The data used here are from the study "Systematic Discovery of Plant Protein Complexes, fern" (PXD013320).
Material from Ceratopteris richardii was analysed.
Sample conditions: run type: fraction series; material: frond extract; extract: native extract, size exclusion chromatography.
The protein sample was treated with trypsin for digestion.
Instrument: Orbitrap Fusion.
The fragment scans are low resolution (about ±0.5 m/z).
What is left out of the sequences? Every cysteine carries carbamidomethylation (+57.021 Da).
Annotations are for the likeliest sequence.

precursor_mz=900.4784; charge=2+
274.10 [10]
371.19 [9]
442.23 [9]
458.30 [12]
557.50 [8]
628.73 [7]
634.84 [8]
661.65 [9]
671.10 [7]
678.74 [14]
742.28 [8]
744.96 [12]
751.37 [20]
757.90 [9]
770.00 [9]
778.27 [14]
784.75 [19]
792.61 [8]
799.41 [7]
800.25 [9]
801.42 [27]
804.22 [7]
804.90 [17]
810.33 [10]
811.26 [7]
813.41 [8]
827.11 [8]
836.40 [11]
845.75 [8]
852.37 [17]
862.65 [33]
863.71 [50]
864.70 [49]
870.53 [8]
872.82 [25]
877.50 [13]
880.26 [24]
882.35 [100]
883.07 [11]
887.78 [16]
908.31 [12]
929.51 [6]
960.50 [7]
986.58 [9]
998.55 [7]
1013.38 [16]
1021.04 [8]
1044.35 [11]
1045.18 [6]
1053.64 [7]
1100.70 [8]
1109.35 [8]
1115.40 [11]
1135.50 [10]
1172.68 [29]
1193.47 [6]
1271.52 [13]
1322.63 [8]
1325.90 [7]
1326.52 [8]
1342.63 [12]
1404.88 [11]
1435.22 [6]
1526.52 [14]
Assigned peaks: y2+ 274.10 | y4+ 458.30 | y5+ 557.50 | y7+ 801.42 | y8+ 929.51 | y10+ 1172.68 | y11+ 1271.52 | b12+ 1342.63 | b14+ 1526.52
Call: TVSQLVENQDEVAIVR - 99%
Molecular formula: C76H130N22O28 | Calculated mass: 1798.9425 Da | Explained intensity: 15% | Bond coverage: 7 of 15 | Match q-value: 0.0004 | Residues the ladder does not order: T1-L5, E7-N8, D10-E11, A13-I14, V15-R16